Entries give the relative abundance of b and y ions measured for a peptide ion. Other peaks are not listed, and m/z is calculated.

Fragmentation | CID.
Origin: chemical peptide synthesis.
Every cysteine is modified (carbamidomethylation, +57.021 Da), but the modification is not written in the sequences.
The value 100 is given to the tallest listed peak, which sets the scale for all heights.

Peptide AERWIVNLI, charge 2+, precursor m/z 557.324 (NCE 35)
201.087 1 b2
245.186 6 y2
272.137 1 b4++
357.188 3 b3
359.229 7 y3
378.214 1 b6++
435.235 5 b7++
457.285 1 y7++
458.297 8 y4
491.777 100 b8++
543.267 2 b4
571.381 1 y5
656.352 13 b5
755.420 23 b6
757.461 2 y6
869.463 13 b7
913.562 1 y7
982.547 7 b8

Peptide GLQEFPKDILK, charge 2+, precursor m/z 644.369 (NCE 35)
260.197 8 y2
299.171 9 b3
357.231 1 y6++
373.281 27 y3
428.214 16 b4
430.766 3 y7++
458.232 1 b8++
488.308 10 y4
495.287 3 y8++
514.774 3 b9++
559.316 58 y9++
571.316 1 b10++
575.282 18 b5
615.858 5 y10++
616.403 15 y5
672.335 1 b6
713.456 100 y6
800.430 1 b7
860.524 59 y7
915.457 45 b8
989.567 43 y8
1028.541 25 b9
1117.625 6 y9
1141.625 34 b10

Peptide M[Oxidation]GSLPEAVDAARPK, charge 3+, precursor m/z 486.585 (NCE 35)
147.113 1 y1
205.064 12 b2
236.156 1 y4++
244.166 3 y2
271.674 5 y5++
292.096 6 b3
329.188 12 y6++
378.722 14 y7++
400.267 5 y3
405.180 5 b4
414.240 14 y8++
471.304 19 y4
478.762 12 y9++
527.288 100 y10++
542.341 11 y5
583.830 45 y11++
607.795 14 b12++
627.346 55 y12++
631.276 5 b6
655.857 80 y13++
656.322 80 b13++
657.368 37 y6
702.313 12 b7
756.436 3 y7
801.381 2 b8
827.473 1 y8
916.408 1 b9
956.516 1 y9

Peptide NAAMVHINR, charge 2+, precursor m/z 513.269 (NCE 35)
175.119 34 y1
186.087 28 b2
257.124 59 b3
270.156 9 y4++
289.162 27 y2
319.690 11 y5++
369.192 8 b7++
385.211 23 y6++
388.165 37 b4
402.246 38 y3
420.729 99 y7++
426.213 14 b8++
456.248 31 y8++
487.233 26 b5
539.305 100 y4
624.292 21 b6
638.373 80 y5
737.376 21 b7
769.414 75 y6
840.451 37 y7
851.419 22 b8

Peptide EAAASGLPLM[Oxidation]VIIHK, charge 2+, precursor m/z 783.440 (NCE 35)
272.124 2 b3
284.172 2 y2
343.161 3 b4
397.256 5 y3
430.193 1 b5
435.267 1 y7++
483.794 2 y8++
487.215 3 b6
510.340 5 y4
540.336 1 y9++
568.847 3 y10++
600.299 14 b7
609.408 3 y5
612.363 6 y11++
647.881 10 y12++
683.400 13 y13++
697.352 1 b8
710.387 2 b14++
718.918 3 y14++
756.444 4 y6
810.436 1 b9
869.528 1 y7
957.471 1 b10
966.581 100 y8
1056.539 2 b11
1079.665 8 y9
1136.686 17 y10
1169.623 4 b12
1223.718 13 y11
1282.708 4 b13
1294.755 4 y12
1365.792 1 y13
1419.766 2 b14

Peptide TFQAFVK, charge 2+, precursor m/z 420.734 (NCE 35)
147.113 2 y1
246.181 2 y2
249.123 27 b2
296.676 1 y5++
370.211 4 y6++
377.182 3 b3
393.250 3 y3
448.219 1 b4
464.287 16 y4
592.345 100 y5
595.287 2 b5
694.356 4 b6
739.414 3 y6

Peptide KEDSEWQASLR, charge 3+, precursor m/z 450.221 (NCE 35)
175.119 26 y1
187.090 8 b3++
188.121 1 y3++
223.640 5 y4++
258.145 3 b2
287.669 45 y5++
288.203 45 y2
295.127 4 b5++
373.172 6 b3
375.235 65 y3
380.709 37 y6++
388.167 100 b6++
446.272 69 y4
460.204 3 b4
487.714 72 b8++
488.746 7 y8++
531.230 8 b9++
546.259 20 y9++
574.331 46 y5
589.246 89 b5
610.781 49 y10++
760.410 2 y6
775.326 40 b6
903.384 5 b7